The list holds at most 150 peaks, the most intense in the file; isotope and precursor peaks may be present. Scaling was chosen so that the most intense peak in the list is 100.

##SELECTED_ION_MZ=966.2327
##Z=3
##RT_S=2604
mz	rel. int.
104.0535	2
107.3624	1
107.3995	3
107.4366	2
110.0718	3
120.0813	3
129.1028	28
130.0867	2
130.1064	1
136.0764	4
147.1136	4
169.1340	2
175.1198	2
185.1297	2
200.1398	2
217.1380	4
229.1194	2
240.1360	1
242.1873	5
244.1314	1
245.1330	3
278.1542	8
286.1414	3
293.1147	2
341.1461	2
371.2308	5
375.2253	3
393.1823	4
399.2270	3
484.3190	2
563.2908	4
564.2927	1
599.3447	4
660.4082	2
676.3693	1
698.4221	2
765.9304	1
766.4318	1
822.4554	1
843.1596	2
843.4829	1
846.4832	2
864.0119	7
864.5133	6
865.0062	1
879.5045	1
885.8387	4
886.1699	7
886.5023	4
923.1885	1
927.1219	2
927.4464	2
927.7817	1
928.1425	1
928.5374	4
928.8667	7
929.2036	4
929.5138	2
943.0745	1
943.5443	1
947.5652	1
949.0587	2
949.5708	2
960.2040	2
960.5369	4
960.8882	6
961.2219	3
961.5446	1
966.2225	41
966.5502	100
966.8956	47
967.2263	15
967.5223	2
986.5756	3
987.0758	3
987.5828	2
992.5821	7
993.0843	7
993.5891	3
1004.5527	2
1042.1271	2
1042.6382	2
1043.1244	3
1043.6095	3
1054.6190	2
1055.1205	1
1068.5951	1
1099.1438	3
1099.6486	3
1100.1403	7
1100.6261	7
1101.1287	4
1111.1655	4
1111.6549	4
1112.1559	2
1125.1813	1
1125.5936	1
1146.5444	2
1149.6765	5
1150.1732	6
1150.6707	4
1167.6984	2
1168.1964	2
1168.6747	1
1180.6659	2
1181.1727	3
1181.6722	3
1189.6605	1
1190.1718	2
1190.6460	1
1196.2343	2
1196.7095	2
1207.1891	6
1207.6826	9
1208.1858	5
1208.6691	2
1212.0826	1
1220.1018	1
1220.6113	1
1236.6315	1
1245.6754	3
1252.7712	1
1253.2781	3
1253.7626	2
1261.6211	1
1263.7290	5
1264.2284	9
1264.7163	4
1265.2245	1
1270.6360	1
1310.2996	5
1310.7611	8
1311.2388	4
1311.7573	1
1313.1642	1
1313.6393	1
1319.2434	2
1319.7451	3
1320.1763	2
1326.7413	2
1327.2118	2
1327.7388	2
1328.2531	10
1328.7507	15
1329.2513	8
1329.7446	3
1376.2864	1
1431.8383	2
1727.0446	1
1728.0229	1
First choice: LKELDVNLSKLLREQLSAGLIGIDMK
Estimated confidence: 99%
Modified residues: none | Molecular formula: C128H226N34O39S | Calculated monoisotopic mass: 2895.6467 Da | Precursor error: +10.2 ppm | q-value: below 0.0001 | Source protein: Phosphoenolpyruvate synthase (DVU_1833, Q72B07) | Residues: 651-676 | Observed mass: 2895.676 Da | Order not fixed by the main ion series: K10-L11, R13-E14, Q15-L16, S17-A18
Interpreted peaks:
  104.0535 immonium M
  129.1028 y1-H2O
  130.0867 y1-NH3
  130.1064 y1-H2O isotope
  147.1136 y1
  242.1873 b2
  278.1542 y2
  286.1414 int. GID
  371.2308 b3
  393.1823 y3
  399.2270 int. IGID
  484.3190 b4
  563.2908 y5
  564.2927 y5 isotope
  599.3447 b5
  676.3693 y6
  698.4221 b6
  765.9304 y14 2+
  766.4318 y14 2+ isotope
  822.4554 y15 2+
  846.4832 y8
  885.8387 y24 3+
  886.1699 y24 3+ isotope
  886.5023 y24 3+ 2nd isotope
  928.5374 y25 3+
  928.8667 y25 3+ isotope
  929.2036 y25 3+ 2nd isotope
  943.0745 y17 2+
  960.5369 precursor-NH3 3+
  986.5756 y18 2+
  987.0758 y18 2+ isotope
  987.5828 y18 2+ 2nd isotope
  1004.5527 y10
  1043.1244 y19 2+
  1054.6190 b19 2+
  1055.1205 b19 2+ isotope
  1100.1403 y20 2+
  1100.6261 y11-NH3
  1111.1655 b20 2+
  1149.6765 y21 2+
  1150.1732 y21 2+ isotope
  1150.6707 y21 2+ 2nd isotope
  1167.6984 b21 2+
  1168.1964 b21 2+ isotope
  1196.2343 b22 2+
  1207.1891 y22 2+
  1207.6826 y22 2+ isotope
  1208.1858 y22 2+ 2nd isotope
  1245.6754 y12
  1252.7712 b23 2+
  1253.2781 b23 2+ isotope
  1253.7626 b11
  1263.7290 y23 2+
  1264.2284 y23 2+ isotope
  1319.2434 y24-H2O 2+
  1319.7451 y24-H2O 2+ isotope
  1328.2531 y24 2+
  1328.7507 y24 2+ isotope
  1329.2513 y24 2+ 2nd isotope
  1329.7446 y24 2+ 3rd isotope

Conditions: Species in the dataset: Nitratidesulfovibrio vulgaris str. Hildenborough and Methanococcus maripaludis S2. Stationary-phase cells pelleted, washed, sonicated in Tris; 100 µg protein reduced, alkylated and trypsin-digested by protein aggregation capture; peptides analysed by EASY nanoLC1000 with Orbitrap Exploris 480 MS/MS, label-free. Recorded for this sample: material: whole cells; medium: CCMA medium, anaerobic, 37 °C; time: stationary phase. Peptides were generated by digestion with trypsin. The mass spectrometer used was Orbitrap Exploris 480, with HCD as the fragmentation method.